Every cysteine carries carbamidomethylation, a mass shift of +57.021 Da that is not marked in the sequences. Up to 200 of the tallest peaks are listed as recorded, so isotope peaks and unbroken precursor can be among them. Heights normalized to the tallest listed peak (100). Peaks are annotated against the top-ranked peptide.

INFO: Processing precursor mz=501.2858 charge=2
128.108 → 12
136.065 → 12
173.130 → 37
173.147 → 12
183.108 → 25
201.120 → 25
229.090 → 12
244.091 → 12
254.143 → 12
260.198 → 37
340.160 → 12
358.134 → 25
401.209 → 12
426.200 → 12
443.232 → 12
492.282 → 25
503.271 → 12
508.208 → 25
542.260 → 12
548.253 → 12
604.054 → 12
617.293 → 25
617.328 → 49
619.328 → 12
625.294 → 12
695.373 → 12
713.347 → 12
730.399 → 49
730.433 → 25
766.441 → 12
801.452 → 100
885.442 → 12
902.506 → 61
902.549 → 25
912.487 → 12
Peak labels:
260.198	y2
617.328	y5
730.399	y6
801.452	y7
902.506	y8
201.120	b2
443.232	y8-17^2
173.130	a2
492.282	p-18^2
Top hit: VTALNNELK
Certainty: near certain
Mods: none; Chemical formula: C43H76N12O15; Calculated mass: 1000.5553 Da; Mass error: +1.7 ppm; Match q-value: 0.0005; Precursor neutral mass: 1000.557 Da; Residues whose order the peaks leave open: N5-E7, L8-K9

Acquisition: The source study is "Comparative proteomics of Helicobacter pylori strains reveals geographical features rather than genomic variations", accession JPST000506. Experimental condition: organism: Helicobacter pylori. Peptides were produced with trypsin as the protease.